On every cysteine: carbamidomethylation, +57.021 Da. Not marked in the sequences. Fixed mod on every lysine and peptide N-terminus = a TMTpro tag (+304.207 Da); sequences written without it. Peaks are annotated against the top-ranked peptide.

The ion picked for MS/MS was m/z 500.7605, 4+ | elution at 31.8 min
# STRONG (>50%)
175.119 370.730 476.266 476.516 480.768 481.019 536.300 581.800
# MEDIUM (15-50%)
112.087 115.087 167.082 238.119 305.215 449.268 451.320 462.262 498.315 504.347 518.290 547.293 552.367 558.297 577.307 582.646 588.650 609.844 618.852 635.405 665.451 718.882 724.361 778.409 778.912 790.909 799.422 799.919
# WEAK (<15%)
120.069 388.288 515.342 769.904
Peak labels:
175.119 → y1+
515.342 → y4+
370.730 → y6++
449.268 → b2+
536.300 → b3+
724.361 → b5+
547.293 → b8++
498.315 → y4-NH3+
462.262 → y8-H3PO4++
518.290 → b3-H2O+
581.800 → b9-H3PO4++
476.266 → prec-H3PO4++++
112.087 → immonium R-NH3
305.215 → whole tag
476.516 → prec-H3PO4++++ isotope
Candidate: GSSMGVRNS(ph)PQALRR
P(correct): 0.99
Mods: phosphorylation on S9; Calculated mass: 1999.0107 Da; Precursor mass error: +1.1 ppm; Explained intensity: 49%; Bond coverage: 7 of 14; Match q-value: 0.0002; Protein match: Serine/threonine-protein kinase TAO1 (TAOK1, Q7L7X3); Position in protein: 957-971

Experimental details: Sampled organism(s): Homo sapiens. Peptides were generated by digestion with trypsin. Precursors were fragmented using HCD; instrument: Orbitrap Exploris 480.